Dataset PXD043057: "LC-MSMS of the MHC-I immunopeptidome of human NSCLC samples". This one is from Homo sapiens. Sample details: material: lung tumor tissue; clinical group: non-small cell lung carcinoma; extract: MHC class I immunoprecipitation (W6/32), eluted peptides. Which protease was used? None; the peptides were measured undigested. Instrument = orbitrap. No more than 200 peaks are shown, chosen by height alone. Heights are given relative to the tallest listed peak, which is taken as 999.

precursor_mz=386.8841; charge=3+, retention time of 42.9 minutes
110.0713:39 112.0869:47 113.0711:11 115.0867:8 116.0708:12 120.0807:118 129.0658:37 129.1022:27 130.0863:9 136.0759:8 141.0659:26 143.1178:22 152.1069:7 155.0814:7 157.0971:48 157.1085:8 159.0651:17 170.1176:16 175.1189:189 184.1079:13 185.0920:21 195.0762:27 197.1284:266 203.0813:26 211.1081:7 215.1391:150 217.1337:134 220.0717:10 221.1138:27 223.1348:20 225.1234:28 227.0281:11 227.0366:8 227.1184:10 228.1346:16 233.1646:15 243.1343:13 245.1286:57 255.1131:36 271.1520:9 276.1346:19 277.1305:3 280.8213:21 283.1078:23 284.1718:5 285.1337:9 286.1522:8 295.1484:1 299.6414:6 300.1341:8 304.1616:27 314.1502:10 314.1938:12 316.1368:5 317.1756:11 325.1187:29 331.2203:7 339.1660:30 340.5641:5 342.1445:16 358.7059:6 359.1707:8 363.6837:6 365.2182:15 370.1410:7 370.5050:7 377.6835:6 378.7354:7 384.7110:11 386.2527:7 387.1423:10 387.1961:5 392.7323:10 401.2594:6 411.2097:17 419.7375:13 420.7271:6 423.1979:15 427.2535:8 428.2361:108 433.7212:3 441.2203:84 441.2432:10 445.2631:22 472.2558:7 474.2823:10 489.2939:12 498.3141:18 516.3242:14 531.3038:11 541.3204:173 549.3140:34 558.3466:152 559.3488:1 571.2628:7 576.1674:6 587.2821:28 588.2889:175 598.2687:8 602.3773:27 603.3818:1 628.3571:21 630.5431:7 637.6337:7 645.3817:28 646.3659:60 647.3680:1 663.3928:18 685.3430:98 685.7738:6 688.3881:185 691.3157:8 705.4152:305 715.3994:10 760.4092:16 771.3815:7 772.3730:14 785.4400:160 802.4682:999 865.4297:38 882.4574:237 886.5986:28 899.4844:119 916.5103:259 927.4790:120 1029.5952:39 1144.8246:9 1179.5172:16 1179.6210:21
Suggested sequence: ELNPFINRR (firm)
Modifications: none | Theoretical neutral mass: 1157.6305 Da | Matched intensity: 60% | Cleavages seen: 8 of 8 | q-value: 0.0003 | Organism: Homo sapiens | Precursor neutral mass: 1157.630 Da | Order not shown by the fragments: none
Peak assignments: y1 175.12 | y2 331.22 | y3 445.26 | y3++ 223.13 | y4 558.35 | y5 705.42 | y6 802.47 | y7 916.51 | y8 1029.60 | b2 243.13 | y1-H2O 157.11 | y2-NH3 314.19 | y3-H2O 427.25 | y3-NH3 428.24 | y4-NH3 541.32 | y5-NH3 688.39 | y6-NH3 785.44 | y7-NH3 899.48 | b2-H2O 225.12 | b3-H2O 339.17 | a2 215.14 | int. PF-CO 217.13 | int. LN 228.13 | int. PF 245.13 | int. NR 271.15 | int. NPF 359.17 | int. LNPF 472.26 | int. FINR 531.30 | int. PFINR 628.36 | imm R-NH3 112.09 | imm F 120.08 | y4 M+1 559.35